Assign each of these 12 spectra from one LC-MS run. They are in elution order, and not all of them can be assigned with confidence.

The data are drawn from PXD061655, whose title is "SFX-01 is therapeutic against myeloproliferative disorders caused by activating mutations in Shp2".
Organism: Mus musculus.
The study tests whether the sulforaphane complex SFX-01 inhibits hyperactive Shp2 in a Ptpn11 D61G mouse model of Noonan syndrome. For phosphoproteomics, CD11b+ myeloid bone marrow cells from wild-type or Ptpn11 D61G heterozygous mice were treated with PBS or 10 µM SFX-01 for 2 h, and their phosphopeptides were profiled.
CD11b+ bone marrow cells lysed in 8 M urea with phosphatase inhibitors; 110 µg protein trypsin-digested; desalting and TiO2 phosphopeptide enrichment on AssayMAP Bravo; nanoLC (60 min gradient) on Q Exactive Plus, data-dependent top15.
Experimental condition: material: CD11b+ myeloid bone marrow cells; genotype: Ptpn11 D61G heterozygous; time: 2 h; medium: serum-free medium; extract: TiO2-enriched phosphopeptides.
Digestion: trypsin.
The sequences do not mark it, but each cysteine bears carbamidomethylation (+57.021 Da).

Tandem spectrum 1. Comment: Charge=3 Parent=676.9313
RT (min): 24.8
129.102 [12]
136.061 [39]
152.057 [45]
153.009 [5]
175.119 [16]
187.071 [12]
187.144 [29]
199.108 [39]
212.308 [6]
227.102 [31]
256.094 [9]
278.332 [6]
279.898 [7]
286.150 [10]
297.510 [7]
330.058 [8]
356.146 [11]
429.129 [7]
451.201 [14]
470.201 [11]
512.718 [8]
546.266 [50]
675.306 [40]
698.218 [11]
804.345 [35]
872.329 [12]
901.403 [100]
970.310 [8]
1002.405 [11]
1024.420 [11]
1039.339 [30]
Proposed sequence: RES[Phospho]DESGESAPEEGGEGAR
Estimated probability: 70%
Close rivals: RESDES[Phospho]GESAPEEGGEGAR [20%]
From protein: Autophagy-related protein 9A (Atg9a, Q68FE2); Residues: 733-751; Taxon: Mus musculus; Precursor neutral mass: 2027.772 Da
Interpreted peaks, assuming the first: {"175.119": "y1", "546.266": "y6", "675.306": "y7", "804.345": "y8", "901.403": "y9", "451.201": "y9^2", "872.329": "y17^2", "286.150": "b2", "970.310": "b8", "470.201": "b4-H3PO4", "1039.339": "b9-H2O", "187.071": "int(GE)", "199.108": "int(PE-CO)", "227.102": "int(PE)", "356.146": "int(PEE)"}

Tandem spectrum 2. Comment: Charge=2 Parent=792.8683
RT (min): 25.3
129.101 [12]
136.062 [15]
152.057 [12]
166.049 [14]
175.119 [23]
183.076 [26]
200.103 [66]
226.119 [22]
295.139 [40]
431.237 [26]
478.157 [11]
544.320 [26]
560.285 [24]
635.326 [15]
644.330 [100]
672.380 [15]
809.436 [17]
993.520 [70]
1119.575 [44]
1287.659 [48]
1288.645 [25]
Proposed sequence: AQPAGS[Phospho]PSHQIQQR
Estimated probability: 99%
Mods: phosphorylation on S6; Calculated mass: 1583.7206 Da; Intensity explained: 78%; From protein: Retinoblastoma-like protein 2 (Rbl2, Q64700); Residues: 32-45; Taxon: Mus musculus; Precursor neutral mass: 1583.722 Da
Interpreted peaks: {"175.119": "y1", "431.237": "y3", "544.320": "y4", "672.380": "y5", "809.436": "y6", "993.520": "y8", "200.103": "b2", "1119.575": "y10-H3PO4", "560.285": "y10-H3PO4^2", "1287.659": "y12-H3PO4", "644.330": "y12-H3PO4^2", "183.076": "b2-NH3", "226.119": "int(QP)"}

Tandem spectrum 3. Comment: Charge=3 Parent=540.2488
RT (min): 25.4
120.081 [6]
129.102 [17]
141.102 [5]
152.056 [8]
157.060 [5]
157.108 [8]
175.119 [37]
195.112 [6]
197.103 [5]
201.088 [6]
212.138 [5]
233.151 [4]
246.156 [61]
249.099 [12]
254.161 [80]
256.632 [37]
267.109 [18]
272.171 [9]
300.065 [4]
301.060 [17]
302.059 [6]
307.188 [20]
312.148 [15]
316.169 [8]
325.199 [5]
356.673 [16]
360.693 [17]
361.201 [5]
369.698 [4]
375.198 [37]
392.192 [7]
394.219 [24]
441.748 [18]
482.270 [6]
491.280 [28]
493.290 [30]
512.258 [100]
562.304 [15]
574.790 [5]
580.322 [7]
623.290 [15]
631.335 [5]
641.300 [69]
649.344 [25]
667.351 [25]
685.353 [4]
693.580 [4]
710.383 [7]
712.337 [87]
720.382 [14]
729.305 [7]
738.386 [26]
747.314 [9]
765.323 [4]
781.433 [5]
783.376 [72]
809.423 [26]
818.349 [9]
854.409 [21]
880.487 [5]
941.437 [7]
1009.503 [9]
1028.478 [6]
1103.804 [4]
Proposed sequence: RPAS[Phospho]VSSAAAEHEAR
Estimated probability: 99%
Mods: phosphorylation on S4; Calculated mass: 1617.7260 Da; Intensity explained: 76%; From protein: Interferon regulatory factor 2-binding protein 2 (Irf2bp2, E9Q1P8); Residues: 223-237; Taxon: Mus musculus; Precursor neutral mass: 1617.725 Da
Interpreted peaks: {"175.119": "y1", "246.156": "y2", "375.198": "y3", "512.258": "y4", "256.632": "y4^2", "641.300": "y5", "712.337": "y6", "356.673": "y6^2", "783.376": "y7", "392.192": "y7^2", "854.409": "y8", "941.437": "y9", "1028.478": "y10", "254.161": "b2", "325.199": "b3", "765.323": "b7", "157.108": "y1-H2O", "623.290": "y5-H2O", "312.148": "y5-H2O^2", "307.188": "b3-H2O", "394.219": "b4-H3PO4", "493.290": "b5-H3PO4", "580.322": "b6-H3PO4", "667.351": "b7-H3PO4", "747.314": "b7-H2O", "738.386": "b8-H3PO4", "818.349": "b8-H2O", "369.698": "b8-H3PO4^2", "809.423": "b9-H3PO4", "1009.503": "b11-H3PO4", "201.088": "int(AE)", "249.099": "int(EH-H2O)", "267.109": "int(EH)"}

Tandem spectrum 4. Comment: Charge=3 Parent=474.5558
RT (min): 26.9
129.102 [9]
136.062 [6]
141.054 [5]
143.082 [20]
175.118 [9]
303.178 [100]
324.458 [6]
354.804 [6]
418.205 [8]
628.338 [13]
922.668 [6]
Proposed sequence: AASSGPRS[Phospho]PLDQR
Estimated probability: 55%
Close rivals: AASS[Phospho]GPRSPLDQR [20%]; AAS[Phospho]SGPRSPLDQR [15%]
From protein: Chromodomain-helicase-DNA-binding protein 1 (Chd1, P40201); Residues: 1671-1683; Taxon: Mus musculus; Precursor neutral mass: 1420.646 Da
Interpreted peaks, assuming the first: {"175.118": "y1", "303.178": "y2", "418.205": "y3", "628.338": "y5", "143.082": "b2"}

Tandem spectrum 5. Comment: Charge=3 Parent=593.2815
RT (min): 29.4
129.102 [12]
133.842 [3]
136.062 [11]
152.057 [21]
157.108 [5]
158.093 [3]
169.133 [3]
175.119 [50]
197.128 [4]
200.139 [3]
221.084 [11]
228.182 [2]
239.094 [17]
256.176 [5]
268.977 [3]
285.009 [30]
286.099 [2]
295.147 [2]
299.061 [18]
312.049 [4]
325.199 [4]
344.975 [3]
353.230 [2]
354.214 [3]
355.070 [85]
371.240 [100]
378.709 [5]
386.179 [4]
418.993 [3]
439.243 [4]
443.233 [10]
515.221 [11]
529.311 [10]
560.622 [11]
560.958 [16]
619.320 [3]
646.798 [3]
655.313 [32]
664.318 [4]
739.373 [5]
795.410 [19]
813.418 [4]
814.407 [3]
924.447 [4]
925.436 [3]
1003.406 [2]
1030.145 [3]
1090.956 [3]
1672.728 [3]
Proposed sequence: RVS[Phospho]NIQDENRDPVR
Estimated probability: 99%
Mods: phosphorylation on S3; Calculated mass: 1776.8268 Da; Intensity explained: 52%; From protein: Inner centromere protein (Incenp, Q9WU62); Residues: 70-83; Taxon: Mus musculus; Precursor neutral mass: 1776.823 Da
Interpreted peaks: {"175.119": "y1", "371.240": "y3", "378.709": "y6^2", "443.233": "y7^2", "256.176": "b2", "646.798": "b10^2", "157.108": "y1-H2O", "158.093": "y1-NH3", "353.230": "y3-H2O", "354.214": "y3-NH3", "325.199": "b3-H3PO4", "439.243": "b4-H3PO4", "795.410": "b7-H3PO4", "924.447": "b8-H3PO4", "655.313": "b11-H3PO4^2", "228.182": "a2", "560.622": "prec-H3PO4^3", "169.133": "int(PV-CO)", "197.128": "int(PV)", "386.179": "int(NRD)", "515.221": "int(DENR)", "560.958": "prec-H3PO4^3 iso1"}

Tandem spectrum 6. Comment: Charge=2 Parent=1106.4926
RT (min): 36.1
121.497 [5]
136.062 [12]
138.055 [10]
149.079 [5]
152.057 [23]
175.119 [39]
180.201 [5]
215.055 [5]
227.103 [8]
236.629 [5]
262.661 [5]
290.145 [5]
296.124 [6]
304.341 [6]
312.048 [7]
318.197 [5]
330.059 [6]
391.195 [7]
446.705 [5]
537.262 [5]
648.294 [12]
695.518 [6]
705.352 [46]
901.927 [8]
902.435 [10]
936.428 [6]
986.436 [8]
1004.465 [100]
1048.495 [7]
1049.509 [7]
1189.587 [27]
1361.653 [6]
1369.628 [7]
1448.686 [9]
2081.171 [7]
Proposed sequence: ELS[Phospho]PEQSTAGKPSDGSSALDR
Estimated probability: 90%
Mods: phosphorylation on S3; Calculated mass: 2210.9693 Da; Intensity explained: 62%; From protein: Guanine nucleotide-binding protein-like 3 (Gnl3, Q8CI11); Residues: 503-523; Taxon: Mus musculus; Precursor neutral mass: 2210.971 Da
Interpreted peaks: {"175.119": "y1", "290.145": "y2", "705.352": "y7", "1004.465": "y10", "1189.587": "y12", "1361.653": "y14", "1448.686": "y15", "901.927": "y18^2", "986.436": "y10-H2O", "936.428": "y19-H3PO4^2", "227.103": "int(PE)", "902.435": "y18^2 iso1"}

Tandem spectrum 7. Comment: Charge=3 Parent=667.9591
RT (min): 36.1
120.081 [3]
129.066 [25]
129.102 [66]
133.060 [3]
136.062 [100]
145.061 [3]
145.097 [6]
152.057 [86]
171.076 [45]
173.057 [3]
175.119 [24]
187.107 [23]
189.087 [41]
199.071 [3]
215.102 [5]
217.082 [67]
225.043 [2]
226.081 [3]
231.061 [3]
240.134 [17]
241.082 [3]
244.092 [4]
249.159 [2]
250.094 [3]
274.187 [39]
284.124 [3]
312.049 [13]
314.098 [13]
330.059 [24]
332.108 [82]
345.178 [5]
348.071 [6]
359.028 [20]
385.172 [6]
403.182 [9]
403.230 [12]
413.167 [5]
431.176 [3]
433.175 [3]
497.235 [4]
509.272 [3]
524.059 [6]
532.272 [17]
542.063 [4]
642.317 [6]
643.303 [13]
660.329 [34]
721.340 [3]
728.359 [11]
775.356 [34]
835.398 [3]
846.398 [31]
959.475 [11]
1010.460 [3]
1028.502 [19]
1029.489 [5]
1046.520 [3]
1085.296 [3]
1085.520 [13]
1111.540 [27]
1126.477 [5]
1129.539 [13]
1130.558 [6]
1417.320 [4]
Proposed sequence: TDDVSEKTS[Phospho]LADQEEVR
Estimated probability: 95%
Mods: phosphorylation on S9; Calculated mass: 2000.8576 Da; Intensity explained: 46%; From protein: Phospholipid-transporting ATPase IA (Atp8a1, P70704); Residues: 21-37; Taxon: Mus musculus; Precursor neutral mass: 2000.855 Da
Interpreted peaks: {"175.119": "y1", "274.187": "y2", "403.230": "y3", "532.272": "y4", "660.329": "y5", "846.398": "y7", "959.475": "y8", "1126.477": "y9", "217.082": "b2", "332.108": "b3", "431.176": "b4", "642.317": "y5-H2O", "643.303": "y5-NH3", "1028.502": "y9-H3PO4", "199.071": "b2-H2O", "314.098": "b3-H2O", "413.167": "b4-H2O", "1129.539": "b11-H3PO4", "189.087": "a2", "403.182": "a4", "187.107": "int(VS)", "215.102": "int(DV)", "231.061": "int(DD)", "244.092": "int(DQ)", "345.178": "int(SEK)"}

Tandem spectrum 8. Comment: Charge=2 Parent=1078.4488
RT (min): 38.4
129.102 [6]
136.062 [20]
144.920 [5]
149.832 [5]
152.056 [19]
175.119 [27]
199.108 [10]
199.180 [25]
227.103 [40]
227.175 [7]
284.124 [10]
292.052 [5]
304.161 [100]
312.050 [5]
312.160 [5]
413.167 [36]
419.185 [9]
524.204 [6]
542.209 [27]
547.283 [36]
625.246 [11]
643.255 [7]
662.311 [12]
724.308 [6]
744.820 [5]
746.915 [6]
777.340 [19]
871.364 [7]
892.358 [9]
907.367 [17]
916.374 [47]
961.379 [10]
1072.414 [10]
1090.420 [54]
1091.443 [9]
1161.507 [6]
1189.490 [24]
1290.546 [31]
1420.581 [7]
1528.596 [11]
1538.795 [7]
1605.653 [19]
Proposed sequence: LLPEGEETVES[Phospho]DDDKDER
Estimated probability: 99%
Mods: phosphorylation on S11; Calculated mass: 2154.8842 Da; Intensity explained: 76%; From protein: UPF0690 protein C1orf52 homolog (Q9CWU4); Residues: 146-163; Taxon: Mus musculus; Precursor neutral mass: 2154.883 Da
Interpreted peaks: {"175.119": "y1", "304.161": "y2", "419.185": "y3", "547.283": "y4", "662.311": "y5", "777.340": "y6", "892.358": "y7", "227.175": "b2", "961.379": "y8-H3PO4", "1090.420": "y9-H3PO4", "1189.490": "y10-H3PO4", "1290.546": "y11-H3PO4", "1605.653": "y14-H3PO4", "916.374": "y16-H3PO4^2", "199.180": "a2", "199.108": "int(PE-CO)", "227.103": "int(PE)", "284.124": "int(PEG)", "413.167": "int(PEGE)", "542.209": "int(PEGEE)", "643.255": "int(PEGEET)"}

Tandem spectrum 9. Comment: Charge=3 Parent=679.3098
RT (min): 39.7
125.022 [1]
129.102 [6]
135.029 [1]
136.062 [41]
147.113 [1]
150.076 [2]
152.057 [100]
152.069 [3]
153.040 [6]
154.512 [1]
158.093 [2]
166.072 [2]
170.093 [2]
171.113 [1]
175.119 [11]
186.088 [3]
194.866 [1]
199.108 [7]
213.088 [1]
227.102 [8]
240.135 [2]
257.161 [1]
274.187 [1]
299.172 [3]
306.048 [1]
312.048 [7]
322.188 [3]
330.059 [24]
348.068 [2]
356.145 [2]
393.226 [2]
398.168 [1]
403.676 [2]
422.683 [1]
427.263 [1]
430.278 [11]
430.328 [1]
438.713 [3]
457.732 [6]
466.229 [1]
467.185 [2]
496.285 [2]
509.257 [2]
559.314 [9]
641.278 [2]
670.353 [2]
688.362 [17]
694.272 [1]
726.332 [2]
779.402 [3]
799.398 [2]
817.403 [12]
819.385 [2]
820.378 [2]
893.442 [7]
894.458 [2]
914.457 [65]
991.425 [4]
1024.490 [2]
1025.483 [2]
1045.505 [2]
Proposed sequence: LGQKS[Phospho]PDANMPEEEGVVR
Estimated probability: 99%
Mods: phosphorylation on S5; Calculated mass: 2034.9082 Da; Intensity explained: 41%; From protein: CapZ-interacting protein (Rcsd1, Q3UZA1); Residues: 329-346; Taxon: Mus musculus; Precursor neutral mass: 2034.908 Da
Interpreted peaks: {"175.119": "y1", "274.187": "y2", "430.278": "y4", "559.314": "y5", "688.362": "y6", "817.403": "y7", "914.457": "y8", "457.732": "y8^2", "1045.505": "y9", "171.113": "b2", "299.172": "b3", "427.263": "b4", "403.676": "b7^2", "991.425": "b9", "158.093": "y1-NH3", "257.161": "y2-NH3", "670.353": "y6-H2O", "799.398": "y7-H2O", "496.285": "b5-H3PO4", "779.402": "b8-H3PO4", "893.442": "b9-H3PO4", "1024.490": "b10-H3PO4", "356.145": "int(PEE)", "398.168": "int(PDAN)", "641.278": "int(PEEEGV)"}

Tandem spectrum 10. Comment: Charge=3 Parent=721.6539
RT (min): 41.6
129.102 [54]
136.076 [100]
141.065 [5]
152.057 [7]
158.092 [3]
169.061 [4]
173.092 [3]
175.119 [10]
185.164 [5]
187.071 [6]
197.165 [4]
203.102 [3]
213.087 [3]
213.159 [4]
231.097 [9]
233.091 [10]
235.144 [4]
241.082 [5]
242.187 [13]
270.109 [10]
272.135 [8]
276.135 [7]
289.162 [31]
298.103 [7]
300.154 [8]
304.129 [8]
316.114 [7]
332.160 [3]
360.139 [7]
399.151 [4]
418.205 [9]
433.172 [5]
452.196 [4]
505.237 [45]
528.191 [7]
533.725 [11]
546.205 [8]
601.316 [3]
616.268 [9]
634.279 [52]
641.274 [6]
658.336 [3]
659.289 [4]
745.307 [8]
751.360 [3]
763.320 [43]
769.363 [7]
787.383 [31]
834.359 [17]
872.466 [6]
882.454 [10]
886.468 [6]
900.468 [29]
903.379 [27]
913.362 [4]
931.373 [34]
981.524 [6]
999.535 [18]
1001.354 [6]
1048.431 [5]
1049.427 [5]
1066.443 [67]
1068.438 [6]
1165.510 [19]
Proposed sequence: LKTEEGEIVYS[Phospho]AEESENR
Estimated probability: 99%
Mods: phosphorylation on S11; Calculated mass: 2161.9416 Da; Intensity explained: 74%; From protein: Heterogeneous nuclear ribonucleoprotein L-like (Hnrnpll, Q921F4); Residues: 27-44; Taxon: Mus musculus; Precursor neutral mass: 2161.940 Da
Interpreted peaks: {"175.119": "y1", "289.162": "y2", "418.205": "y3", "505.237": "y4", "634.279": "y5", "763.320": "y6", "834.359": "y7", "1001.354": "y8", "242.187": "b2", "601.316": "b5", "658.336": "b6", "787.383": "b7", "900.468": "b8", "999.535": "b9", "158.092": "y1-NH3", "272.135": "y2-NH3", "616.268": "y5-H2O", "745.307": "y6-H2O", "903.379": "y8-H3PO4", "452.196": "y8-H3PO4^2", "1066.443": "y9-H3PO4", "533.725": "y9-H3PO4^2", "1165.510": "y10-H3PO4", "882.454": "b8-H2O", "981.524": "b9-H2O", "872.466": "a8", "169.061": "int(EG-H2O)", "185.164": "int(IV-CO)", "187.071": "int(EG)", "203.102": "int(TE-CO)", "213.087": "int(TE-H2O)", "213.159": "int(IV)", "231.097": "int(TE)", "298.103": "int(EEG-H2O)", "300.154": "int(GEI)", "316.114": "int(EEG)", "360.139": "int(TEE)", "136.076": "Y immonium"}

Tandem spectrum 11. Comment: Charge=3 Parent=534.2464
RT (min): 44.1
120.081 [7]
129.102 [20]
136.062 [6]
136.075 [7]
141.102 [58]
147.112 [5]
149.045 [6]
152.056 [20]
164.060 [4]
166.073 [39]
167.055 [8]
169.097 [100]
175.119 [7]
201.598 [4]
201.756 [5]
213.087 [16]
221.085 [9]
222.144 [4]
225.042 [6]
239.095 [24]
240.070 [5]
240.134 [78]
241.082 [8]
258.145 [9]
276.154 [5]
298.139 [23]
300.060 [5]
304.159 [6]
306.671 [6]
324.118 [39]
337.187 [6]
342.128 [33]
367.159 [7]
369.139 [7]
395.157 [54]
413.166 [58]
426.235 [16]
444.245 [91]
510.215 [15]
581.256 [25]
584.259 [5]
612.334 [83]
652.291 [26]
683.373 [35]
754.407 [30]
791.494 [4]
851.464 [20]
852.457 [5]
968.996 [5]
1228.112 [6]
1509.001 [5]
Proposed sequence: [Acetyl]-S[Phospho]ETAPAAPAAPAPAEK
Estimated probability: 70%
Close rivals: [Acetyl]-SET[Phospho]APAAPAAPAPAEK [25%]
From protein: Histone H1.4 (H1-4, P43274); Residues: 2-17; Taxon: Mus musculus; Precursor neutral mass: 1599.717 Da
Interpreted peaks, assuming the first: {"147.112": "y1", "276.154": "y2", "444.245": "y4", "258.145": "y5^2", "612.334": "y6", "306.671": "y6^2", "683.373": "y7", "754.407": "y8", "851.464": "y9", "426.235": "y9^2", "129.102": "y1-H2O", "241.082": "b2-H3PO4", "342.128": "b3-H3PO4", "413.166": "b4-H3PO4", "510.215": "b5-H3PO4", "581.256": "b6-H3PO4", "652.291": "b7-H3PO4", "141.102": "int(AP-CO)", "169.097": "int(AP)", "240.134": "int(APA)", "298.139": "int(PAE)", "337.187": "int(PAAP)"}

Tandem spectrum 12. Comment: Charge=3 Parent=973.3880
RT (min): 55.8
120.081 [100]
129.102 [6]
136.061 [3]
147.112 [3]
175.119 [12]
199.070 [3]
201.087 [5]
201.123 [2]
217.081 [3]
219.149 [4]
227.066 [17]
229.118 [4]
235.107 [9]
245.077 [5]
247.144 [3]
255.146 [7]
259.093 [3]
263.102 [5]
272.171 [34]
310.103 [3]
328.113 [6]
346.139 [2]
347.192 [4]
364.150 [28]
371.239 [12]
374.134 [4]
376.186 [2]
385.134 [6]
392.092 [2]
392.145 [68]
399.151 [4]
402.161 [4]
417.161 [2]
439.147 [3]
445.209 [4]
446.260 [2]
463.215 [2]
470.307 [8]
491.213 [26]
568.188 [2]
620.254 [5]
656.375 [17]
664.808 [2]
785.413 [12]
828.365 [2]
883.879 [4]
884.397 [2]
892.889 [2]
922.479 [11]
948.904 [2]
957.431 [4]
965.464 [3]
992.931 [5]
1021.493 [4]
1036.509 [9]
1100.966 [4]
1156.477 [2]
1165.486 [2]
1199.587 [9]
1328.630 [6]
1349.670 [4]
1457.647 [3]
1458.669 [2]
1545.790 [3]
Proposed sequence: [Acetyl]-SDFVESEAEES[Phospho]EEEYNHEGEVVPR
Estimated probability: 99%
Mods: acetylation on the N-terminus and phosphorylation on S11; Calculated mass: 2917.1451 Da; Intensity explained: 84%; From protein: Transcription elongation factor SPT6 (Supt6h, Q62383); Residues: 2-25; Taxon: Mus musculus; Precursor neutral mass: 2917.142 Da
Interpreted peaks: {"175.119": "y1", "272.171": "y2", "371.239": "y3", "470.307": "y4", "656.375": "y6", "785.413": "y7", "922.479": "y8", "1036.509": "y9", "1199.587": "y10", "1328.630": "y11", "664.808": "y11^2", "1457.647": "y12", "245.077": "b2", "392.145": "b3", "491.213": "b4", "620.254": "b5", "255.146": "y2-NH3", "828.365": "y14-H3PO4^2", "892.889": "y15-H3PO4^2", "992.931": "y17-H3PO4^2", "1100.966": "y19-H3PO4^2", "1165.486": "y20-H3PO4^2", "227.066": "b2-H2O", "374.134": "b3-H2O", "217.081": "a2", "364.150": "a3", "463.215": "a4", "201.087": "int(EA)", "201.123": "int(VE-CO)", "219.149": "int(FV-CO)", "229.118": "int(VE)", "235.107": "int(DF-CO)", "247.144": "int(FV)", "259.093": "int(EE)", "263.102": "int(DF)", "376.186": "int(FVE)", "417.161": "int(ESEA)", "120.081": "F immonium"}